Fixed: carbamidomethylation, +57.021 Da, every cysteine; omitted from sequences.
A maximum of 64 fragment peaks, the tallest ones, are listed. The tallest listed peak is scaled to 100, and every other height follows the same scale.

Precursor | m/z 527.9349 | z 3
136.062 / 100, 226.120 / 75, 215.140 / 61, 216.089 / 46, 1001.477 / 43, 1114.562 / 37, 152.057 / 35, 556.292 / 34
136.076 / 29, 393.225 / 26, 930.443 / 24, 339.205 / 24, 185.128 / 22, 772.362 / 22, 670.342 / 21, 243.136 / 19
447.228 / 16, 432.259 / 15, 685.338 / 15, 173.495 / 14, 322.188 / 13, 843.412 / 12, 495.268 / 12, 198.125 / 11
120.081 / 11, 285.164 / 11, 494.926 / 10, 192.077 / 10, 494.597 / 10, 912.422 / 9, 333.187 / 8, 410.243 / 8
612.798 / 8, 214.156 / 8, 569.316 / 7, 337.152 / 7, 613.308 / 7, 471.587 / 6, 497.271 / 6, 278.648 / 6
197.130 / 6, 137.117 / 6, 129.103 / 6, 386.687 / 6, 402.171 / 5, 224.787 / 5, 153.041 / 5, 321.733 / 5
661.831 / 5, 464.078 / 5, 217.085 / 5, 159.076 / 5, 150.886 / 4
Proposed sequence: LEPQIASASEYAHR[+10.0083] (confidence 99%)
Molecular formula: C62[13C]6H106N16[15N]4O23
Mass error: +0.4 ppm
Bonds covered: 11 of 13
Organism: Homo sapiens
Peaks accounted for: 136.076 imm. Y, 159.076 internal AS, 185.128 y1, 198.125 internal PQ-CO, 215.140 a2, 217.085 internal SE, 226.120 internal PQ, 243.136 b2, 278.648 y4++, 322.188 y2, 339.205 internal PQI, 386.687 y6++, 393.225 y3, 410.243 internal PQIA, 447.228 y12+++, 497.271 internal PQIAS, 556.292 y4, 612.798 y11-H2O++, 613.308 y11-NH3++, 661.831 y12-NH3++, 670.342 y12++, 685.338 y5, 772.362 y6, 843.412 y7, 912.422 y8-H2O, 930.443 y8, 1001.477 y9, 1114.562 y10

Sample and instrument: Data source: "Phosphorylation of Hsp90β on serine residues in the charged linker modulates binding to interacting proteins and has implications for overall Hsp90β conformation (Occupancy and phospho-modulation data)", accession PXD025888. The sample was taken from Homo sapiens. The instrument used was Orbitrap Fusion.